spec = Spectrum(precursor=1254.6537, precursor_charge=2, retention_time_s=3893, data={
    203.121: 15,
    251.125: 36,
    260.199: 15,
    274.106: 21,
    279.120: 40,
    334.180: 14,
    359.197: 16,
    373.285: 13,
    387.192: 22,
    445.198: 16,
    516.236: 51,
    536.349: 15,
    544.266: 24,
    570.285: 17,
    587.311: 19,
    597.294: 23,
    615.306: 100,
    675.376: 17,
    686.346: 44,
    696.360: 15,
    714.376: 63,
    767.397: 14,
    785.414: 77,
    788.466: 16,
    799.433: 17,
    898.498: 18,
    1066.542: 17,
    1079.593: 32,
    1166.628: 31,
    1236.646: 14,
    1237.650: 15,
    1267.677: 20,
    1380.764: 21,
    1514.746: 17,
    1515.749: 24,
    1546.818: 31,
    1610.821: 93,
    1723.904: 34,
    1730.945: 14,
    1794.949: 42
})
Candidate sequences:
- ASDIEVVAIN[+0.9840]DLTSPDM[+15.9949]LAYLLK | 0.95
Precursor mass error: +8.4 ppm
Matched intensity: 71%
Fragment matches: 260.199 = y2, 274.106 = b3, 359.197 = a4, 373.285 = y3, 387.192 = b4, 445.198 = internal SDIE, 516.236 = b5, 536.349 = y4, 587.311 = a6, 597.294 = b6-H2O, 615.306 = b6, 696.360 = b7-H2O, 714.376 = b7, 767.397 = b8-H2O, 785.414 = b8, 898.498 = b9, 1079.593 = y9, 1166.628 = y10, 1267.677 = y11, 1380.764 = y12, 1546.818 = y14-CH4SO, 1610.821 = y14, 1723.904 = y15, 1730.945 = y16-CH4SO, 1794.949 = y16

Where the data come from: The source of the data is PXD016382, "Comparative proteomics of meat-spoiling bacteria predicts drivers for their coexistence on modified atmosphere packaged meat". Sample conditions: material: bacterial cells; medium: meat simulation medium; time: exponential growth phase. Digestion was done with trypsin. Fragmentation by HCD; spectra measured on Q Exactive HF-X.